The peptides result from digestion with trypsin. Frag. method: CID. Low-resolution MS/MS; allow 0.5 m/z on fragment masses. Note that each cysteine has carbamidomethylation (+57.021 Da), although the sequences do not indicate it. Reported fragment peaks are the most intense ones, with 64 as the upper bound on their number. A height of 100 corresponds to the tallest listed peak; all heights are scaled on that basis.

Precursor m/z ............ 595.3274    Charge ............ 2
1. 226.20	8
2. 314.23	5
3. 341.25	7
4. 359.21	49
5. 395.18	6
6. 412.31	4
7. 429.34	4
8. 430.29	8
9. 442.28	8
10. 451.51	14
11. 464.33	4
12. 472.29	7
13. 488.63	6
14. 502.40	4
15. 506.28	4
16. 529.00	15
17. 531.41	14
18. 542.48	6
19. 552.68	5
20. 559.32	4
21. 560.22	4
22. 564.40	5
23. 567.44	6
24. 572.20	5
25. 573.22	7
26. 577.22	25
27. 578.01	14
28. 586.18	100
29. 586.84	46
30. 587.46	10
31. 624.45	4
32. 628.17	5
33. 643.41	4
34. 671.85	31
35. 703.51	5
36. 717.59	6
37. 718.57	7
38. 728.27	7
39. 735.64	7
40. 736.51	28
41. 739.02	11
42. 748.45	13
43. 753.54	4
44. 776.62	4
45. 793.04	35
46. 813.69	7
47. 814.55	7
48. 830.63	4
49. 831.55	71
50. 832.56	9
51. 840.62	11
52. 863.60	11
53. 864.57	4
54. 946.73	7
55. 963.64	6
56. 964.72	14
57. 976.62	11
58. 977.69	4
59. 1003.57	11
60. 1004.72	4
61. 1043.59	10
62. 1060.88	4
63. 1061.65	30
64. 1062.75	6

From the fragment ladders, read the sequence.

The precursor ion (m/z 595.3274, charge 2+) has a neutral mass of 1188.640 Da.

y series, reading in from the C-terminus, initial value water plus a proton (19.018):
y? 359.21: +340.19 = residues left unassigned
y? 472.29: +113.08 = L/I
y? 748.45: +276.16 = perhaps E + F, or E + M(+15.99), or L/I + Y (order unknown)
y? 863.60: +115.15 = D
y? 964.72: +101.12 = T
y? 1061.65: +96.93 = P
MH+ exceeds the last y ion by 128.00, corresponding to K/Q

b ladder as read from the N-terminus, with a proton (1.007) as the base:
b2 226.20: +225.19 = perhaps K/Q + P (order unknown)
b4 442.28: +216.08 = perhaps D + T, or E + S (order unknown)
b6 718.57: +276.29 = perhaps E + F, or E + M(+15.99), or L/I + Y (order unknown)
b7 831.55: +112.98 = L/I
b9 1043.59: +212.04 = perhaps D + P, or L/I + V (order unknown)
Gap between the last b ion and the whole peptide (MH+, less water): 128.05 = K/Q

Reading, N- to C-terminus: (K/Q)PTD(276.29 Da)L(212.04 Da)(K/Q) (unresolved stretches are given as masses). Any L could be I.

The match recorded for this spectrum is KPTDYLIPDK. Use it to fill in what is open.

Gap 276.29 -> YL (276.147)
Gap 212.04 -> PD (212.080)
Calculated mass 1188.639 Da; observed 1188.640 Da.

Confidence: secure, 99%
Annotation: 226.20 b2 | 341.25 y3-H2O | 359.21 y3 | 442.28 b4 | 472.29 y4 | 531.41 y9^2 | 567.44 y5-H2O | 586.18 p-H2O^2 | 718.57 b6 | 748.45 y6 | 814.55 b7-NH3 | 831.55 b7 | 832.56 b7 iso1 | 863.60 y7 | 864.57 y7 iso1 | 964.72 y8 | 1043.59 b9 | 1061.65 y9 | 1062.75 y9 iso1